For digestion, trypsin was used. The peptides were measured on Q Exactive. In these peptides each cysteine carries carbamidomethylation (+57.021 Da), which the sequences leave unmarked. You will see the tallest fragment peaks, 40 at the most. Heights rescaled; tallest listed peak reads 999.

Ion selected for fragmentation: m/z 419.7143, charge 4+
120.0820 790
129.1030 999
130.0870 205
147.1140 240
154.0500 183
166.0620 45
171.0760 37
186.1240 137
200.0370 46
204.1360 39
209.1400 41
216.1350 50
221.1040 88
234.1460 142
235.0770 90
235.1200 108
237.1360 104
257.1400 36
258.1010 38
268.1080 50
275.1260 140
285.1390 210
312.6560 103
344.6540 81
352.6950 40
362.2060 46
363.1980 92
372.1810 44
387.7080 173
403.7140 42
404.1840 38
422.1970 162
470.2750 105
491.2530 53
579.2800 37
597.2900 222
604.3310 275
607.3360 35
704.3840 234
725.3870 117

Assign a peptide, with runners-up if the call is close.
1. FHHM(ox)FAGKPHHVSK (99%)

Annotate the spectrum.
120.08 -> immonium F | 129.10 -> y1-H2O+ | 130.09 -> y1-NH3+ | 147.11 -> y1+ | 186.12 -> internal GK | 209.14 -> internal HV-CO | 216.14 -> y2-H2O+ | 234.15 -> y2+ | 235.12 -> internal PH | 237.14 -> internal HV | 257.14 -> a2+ | 275.13 -> internal HH | 285.14 -> b2+ | 352.70 -> y6++ | 372.18 -> internal PHH | 403.71 -> precursor-CH4SO++++ | 404.18 -> b3-H2O+ | 422.20 -> b3+ | 470.28 -> y4+ | 607.34 -> y5+ | 704.38 -> y6+

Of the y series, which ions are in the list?
y1, y2, y4, y5 and y6.

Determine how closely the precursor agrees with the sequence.
The deviation from the calculated m/z of 419.7123 is +4.7 ppm.

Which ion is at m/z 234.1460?
That's y2+ at m/z 234.1460, in other words the last 2 residues (SK), charge 1+.

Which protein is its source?
MLP-like protein 28 (MLP28, Q9SSK9), residues 39 to 52 (shared; other genes: 7).